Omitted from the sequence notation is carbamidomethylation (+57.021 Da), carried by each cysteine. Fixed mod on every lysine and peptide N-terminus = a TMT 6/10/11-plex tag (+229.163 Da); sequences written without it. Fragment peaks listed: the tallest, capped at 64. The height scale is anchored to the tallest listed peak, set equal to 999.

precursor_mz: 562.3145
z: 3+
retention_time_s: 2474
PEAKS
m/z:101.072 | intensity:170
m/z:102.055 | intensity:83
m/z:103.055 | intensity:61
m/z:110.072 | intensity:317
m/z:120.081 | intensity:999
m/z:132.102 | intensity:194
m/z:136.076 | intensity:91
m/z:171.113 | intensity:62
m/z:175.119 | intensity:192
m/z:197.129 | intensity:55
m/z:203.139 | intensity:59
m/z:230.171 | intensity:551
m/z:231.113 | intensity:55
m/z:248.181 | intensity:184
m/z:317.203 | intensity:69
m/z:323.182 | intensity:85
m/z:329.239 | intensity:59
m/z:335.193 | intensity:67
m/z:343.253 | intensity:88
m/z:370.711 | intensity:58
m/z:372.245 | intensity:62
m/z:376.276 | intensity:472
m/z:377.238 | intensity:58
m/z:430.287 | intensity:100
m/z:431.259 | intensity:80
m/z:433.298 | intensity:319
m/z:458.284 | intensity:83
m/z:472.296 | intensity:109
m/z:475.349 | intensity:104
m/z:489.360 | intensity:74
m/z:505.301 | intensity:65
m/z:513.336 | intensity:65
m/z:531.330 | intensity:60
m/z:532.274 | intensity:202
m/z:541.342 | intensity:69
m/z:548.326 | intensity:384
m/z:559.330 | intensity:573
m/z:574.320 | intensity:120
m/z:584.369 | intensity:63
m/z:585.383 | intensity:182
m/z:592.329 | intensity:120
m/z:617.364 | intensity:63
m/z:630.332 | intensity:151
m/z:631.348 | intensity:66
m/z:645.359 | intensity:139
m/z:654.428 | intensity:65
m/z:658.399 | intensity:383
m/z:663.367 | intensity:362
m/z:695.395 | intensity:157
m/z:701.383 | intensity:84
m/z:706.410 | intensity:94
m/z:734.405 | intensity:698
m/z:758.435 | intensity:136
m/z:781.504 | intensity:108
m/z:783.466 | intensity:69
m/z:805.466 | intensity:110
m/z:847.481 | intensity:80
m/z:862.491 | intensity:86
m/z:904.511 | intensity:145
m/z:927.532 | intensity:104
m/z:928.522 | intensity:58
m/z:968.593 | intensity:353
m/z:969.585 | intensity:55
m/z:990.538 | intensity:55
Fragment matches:
376.276	y1
433.298	y2
548.326	y3
695.395	y4
317.203	b1
430.287	b2
559.330	b3
658.399	b4
805.466	b5
862.491	b6
531.330	a3
101.072	Imm-Q
102.055	Imm-E
120.081	Imm-F
230.171	intact tag
Peptide candidates:
* SIEVFGQFN[Deamidated]GK [confident, 99%]
Mods: deamidation on N9 | Error: -1.2 ppm | Intensity explained: 43% | Source protein: Complement component C9 (C9, P02748) | Taxon: Homo sapiens | Measured neutral mass: 1683.922 Da | Stretches of unproven order: none

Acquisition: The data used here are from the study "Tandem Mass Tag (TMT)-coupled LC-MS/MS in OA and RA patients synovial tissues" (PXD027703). Sample from Homo sapiens. The sample: run type: fraction series; material: synovial tissue; mixed groups: rheumatoid arthritis pools and osteoarthritis pools; extract: high pH reversed-phase peptide fraction. Protein digestion was performed with trypsin. Fragmentation by HCD; spectra measured on Q Exactive.